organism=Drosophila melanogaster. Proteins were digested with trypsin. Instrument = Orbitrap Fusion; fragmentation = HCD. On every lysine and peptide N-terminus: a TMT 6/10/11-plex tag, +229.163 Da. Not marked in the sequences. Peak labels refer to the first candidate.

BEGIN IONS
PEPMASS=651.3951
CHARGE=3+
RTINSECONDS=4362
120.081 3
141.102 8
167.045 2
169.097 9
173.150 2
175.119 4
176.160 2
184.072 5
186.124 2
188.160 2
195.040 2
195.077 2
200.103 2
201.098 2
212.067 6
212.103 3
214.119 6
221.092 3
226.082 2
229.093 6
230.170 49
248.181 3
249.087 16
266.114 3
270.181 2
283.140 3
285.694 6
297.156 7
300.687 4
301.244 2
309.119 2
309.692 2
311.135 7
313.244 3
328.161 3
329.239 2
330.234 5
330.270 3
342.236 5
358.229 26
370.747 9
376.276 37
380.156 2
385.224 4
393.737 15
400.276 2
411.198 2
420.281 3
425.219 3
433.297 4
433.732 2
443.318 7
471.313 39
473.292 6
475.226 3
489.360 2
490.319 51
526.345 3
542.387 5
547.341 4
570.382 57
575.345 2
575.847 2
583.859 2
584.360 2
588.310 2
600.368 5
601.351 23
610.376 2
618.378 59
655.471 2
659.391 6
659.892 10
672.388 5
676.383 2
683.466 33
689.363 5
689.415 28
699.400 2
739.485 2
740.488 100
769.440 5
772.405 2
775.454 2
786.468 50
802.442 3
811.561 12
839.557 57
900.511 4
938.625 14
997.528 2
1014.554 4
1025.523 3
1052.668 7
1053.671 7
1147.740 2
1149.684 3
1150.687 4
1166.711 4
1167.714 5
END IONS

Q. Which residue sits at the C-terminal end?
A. The residue is lysine (K).

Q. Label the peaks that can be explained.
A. 376.276 = y1; 490.319 = y2; 618.378 = y3; 309.692 = y3 2+; 689.415 = y4; 786.468 = y5; 393.737 = y5 2+; 900.511 = y6; 1014.554 = y7; 358.229 = b1; 471.313 = b2; 570.382 = b3; 683.466 = b4; 740.488 = b5; 839.557 = b6; 938.625 = b7; 1052.668 = b8; 1166.711 = b9; 473.292 = y2-NH3; 600.368 = y3-H2O; 601.351 = y3-NH3; 672.388 = y4-NH3; 769.440 = y5-NH3; 385.224 = y5-NH3 2+; 997.528 = y7-NH3; 1149.684 = b9-NH3; 330.234 = a1; 443.318 = a2; 542.387 = a3; 655.471 = a4; 811.561 = a6; 141.102 = int(PA-CO); 169.097 = int(PA); 186.124 = int(VN-CO); 200.103 = int(AQ); 201.098 = int(NN-CO); 212.103 = int(NP); 214.119 = int(VN); 229.093 = int(NN); 270.181 = int(VLG); 283.140 = int(NPA); 297.156 = int(PAQ); 328.161 = int(VNN); 411.198 = int(NPAQ); 230.170 = intact tag; 1053.671 = b8 M+1; 1150.687 = b9-NH3 M+1; 1167.714 = b9 M+1

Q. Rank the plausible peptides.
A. QIVLGVVNNPAQNK - 99%